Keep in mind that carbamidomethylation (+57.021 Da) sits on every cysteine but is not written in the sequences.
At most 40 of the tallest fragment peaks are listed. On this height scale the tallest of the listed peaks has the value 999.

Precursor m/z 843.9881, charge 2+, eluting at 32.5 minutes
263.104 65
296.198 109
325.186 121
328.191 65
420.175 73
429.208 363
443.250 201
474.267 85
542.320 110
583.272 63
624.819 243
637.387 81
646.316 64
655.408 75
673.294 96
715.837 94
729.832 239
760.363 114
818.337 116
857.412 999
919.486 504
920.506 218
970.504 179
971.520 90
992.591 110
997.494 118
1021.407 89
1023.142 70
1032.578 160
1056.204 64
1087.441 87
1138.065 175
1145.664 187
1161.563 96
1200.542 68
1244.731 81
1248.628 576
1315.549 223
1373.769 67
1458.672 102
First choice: TIVEVLIPDFKGVEK - 90%
PTMs: none; Elemental formula: C79H131N17O23; Calculated monoisotopic mass: 1685.9604 Da; Mass error: +0.8 ppm; Intensity explained: 24%; Order not shown by the fragments: T1-V3, P8-K15
Fragment ions:
263.104 65 ?
296.198 109 b3-H2O
325.186 121 ?
328.191 65 ?
420.175 73 ?
429.208 363 ?
443.250 201 b4
474.267 85 ?
542.320 110 b5
583.272 63 ?
624.819 243 ?
637.387 81 b6-H2O
646.316 64 ?
655.408 75 b6
673.294 96 ?
715.837 94 ?
729.832 239 ?
760.363 114 ?
818.337 116 ?
857.412 999 ?
919.486 504 y8
920.506 218 ?
970.504 179 ?
971.520 90 ?
992.591 110 ?
997.494 118 ?
1021.407 89 ?
1023.142 70 ?
1032.578 160 y9
1056.204 64 ?
1087.441 87 ?
1138.065 175 ?
1145.664 187 y10
1161.563 96 ?
1200.542 68 ?
1244.731 81 y11
1248.628 576 ?
1315.549 223 ?
1373.769 67 y12
1458.672 102 ?

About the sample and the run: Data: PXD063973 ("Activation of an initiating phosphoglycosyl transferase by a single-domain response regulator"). The sample was taken from Myxococcus xanthus DK 1622. Sample details: strain: DK1622 background; material: cells. Digested with trypsin. Measured on Orbitrap Exploris 480 (HCD).